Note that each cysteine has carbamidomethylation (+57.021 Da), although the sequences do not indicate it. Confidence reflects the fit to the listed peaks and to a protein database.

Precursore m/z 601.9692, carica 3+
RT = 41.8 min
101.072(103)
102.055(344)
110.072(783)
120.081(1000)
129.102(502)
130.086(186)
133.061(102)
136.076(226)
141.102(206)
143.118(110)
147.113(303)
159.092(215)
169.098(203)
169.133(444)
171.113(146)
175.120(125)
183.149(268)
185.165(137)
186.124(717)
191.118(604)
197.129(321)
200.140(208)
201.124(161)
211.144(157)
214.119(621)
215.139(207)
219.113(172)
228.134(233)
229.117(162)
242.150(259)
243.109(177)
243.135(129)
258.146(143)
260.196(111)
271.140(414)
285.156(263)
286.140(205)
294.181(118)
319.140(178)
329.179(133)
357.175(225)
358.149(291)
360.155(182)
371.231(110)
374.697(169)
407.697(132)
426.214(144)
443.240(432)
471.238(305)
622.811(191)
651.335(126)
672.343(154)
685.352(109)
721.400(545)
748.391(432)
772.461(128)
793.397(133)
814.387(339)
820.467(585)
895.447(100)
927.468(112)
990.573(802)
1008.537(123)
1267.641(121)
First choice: TCRPGLELEPFDLEK (very likely)
Mods: only the fixed ones
Precursor mass error: -0.8 ppm
Explained intensity: 23%
Cleavage: one end was not made by the enzyme
Residues the ladder does not order: T1-L6, F11-E14
Fragment annotation:
102.06	imm E
120.08	imm F
129.10	y1-18
130.09	y1-17
147.11	y1
258.15	y2-18
371.23	y3-18
374.70	y6^2
407.70	b7^2
651.34	y5
685.35	b6
748.39	y6
814.39	b7
927.47	b8

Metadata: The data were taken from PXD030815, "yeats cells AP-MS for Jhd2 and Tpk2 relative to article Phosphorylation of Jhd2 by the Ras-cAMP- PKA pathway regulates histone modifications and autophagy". The sample analysed here came from Saccharomyces cerevisiae. Yeast grown in YPD to OD600 1.0; bead-beater lysis; anti-FLAG or IgG bead pull-down of tagged bait; on-bead reduction, alkylation, trypsin digestion; C18 desalting; nanoLC (PepMap C18, 70 min gradient) on Q Exactive HF, DDA; Proteome Discoverer search with phosphosites. Sample conditions: material: affinity-purified protein complexes from cell lysate; medium: YPD rich medium; time: grown to OD600 1.0; extract: anti-FLAG or IgG bead affinity purification, on-bead trypsin digest. For digestion, trypsin was used. Data were collected with HCD fragmentation on Q Exactive HF.